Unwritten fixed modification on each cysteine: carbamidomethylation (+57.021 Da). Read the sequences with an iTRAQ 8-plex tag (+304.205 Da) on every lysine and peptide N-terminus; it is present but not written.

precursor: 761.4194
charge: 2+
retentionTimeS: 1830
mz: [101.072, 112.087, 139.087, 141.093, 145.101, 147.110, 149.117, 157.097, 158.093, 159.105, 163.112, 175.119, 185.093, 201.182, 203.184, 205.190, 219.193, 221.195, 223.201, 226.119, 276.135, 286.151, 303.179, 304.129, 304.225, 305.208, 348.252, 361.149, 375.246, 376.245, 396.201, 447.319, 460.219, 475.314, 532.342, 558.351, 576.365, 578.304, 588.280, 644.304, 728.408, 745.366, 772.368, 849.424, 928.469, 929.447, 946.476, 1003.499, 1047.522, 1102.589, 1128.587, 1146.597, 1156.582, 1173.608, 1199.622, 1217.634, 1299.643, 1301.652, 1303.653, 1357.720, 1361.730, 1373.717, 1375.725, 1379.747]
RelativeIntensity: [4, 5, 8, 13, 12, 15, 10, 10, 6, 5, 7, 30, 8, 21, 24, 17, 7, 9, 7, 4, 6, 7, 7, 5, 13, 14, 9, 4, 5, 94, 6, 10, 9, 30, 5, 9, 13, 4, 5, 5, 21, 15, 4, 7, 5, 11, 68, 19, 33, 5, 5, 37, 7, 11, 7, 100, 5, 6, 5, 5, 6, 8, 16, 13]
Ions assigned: y1 +R at 175.119 | y2 +Q at 303.179 | y4 +FQ at 578.304 | y7 +SPS at 849.424 | y8 +P at 946.476 | y9 +T at 1047.522 | y10 +V at 1146.597 | b1 +A at 376.245 | b2 +V at 475.314 | b3 +T at 576.365 | y1-NH3 at 158.093 | y2-NH3 at 286.151 | y6-NH3 at 745.366 | y8-H2O at 928.469 | y8-NH3 at 929.447 | y10-H2O at 1128.587 | b3-H2O at 558.351 | a1 at 348.252 | a2 at 447.319 | internal PS-CO at 157.097 | internal PS at 185.093 | internal FQ at 276.135 | internal PSFQ at 460.219 | internal PSFQQ at 588.280 | internal PSPSFQ at 644.304 | Imm-Q at 101.072 | Imm-R-NH3 at 112.087
Sequence: AVTPSPSFQQR (prob. 0.99)
Modified residues: only the fixed ones | Chemical formula: C60[13C]7H108N19[15N]O20 | Precursor mass error: -0.8 ppm | Explained intensity: 50% | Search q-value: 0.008 | Stretches of unproven order: S5-S7, F8-Q9

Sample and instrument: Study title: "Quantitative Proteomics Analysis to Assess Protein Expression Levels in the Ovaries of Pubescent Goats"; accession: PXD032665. Source organism: Capra hircus. Sample conditions: strain: Anhui white goat; material: ovary; itraq mix: prepubertal and pubertal ovaries. The proteins had been digested by trypsin. What were the spectra measured on? Q Exactive HF.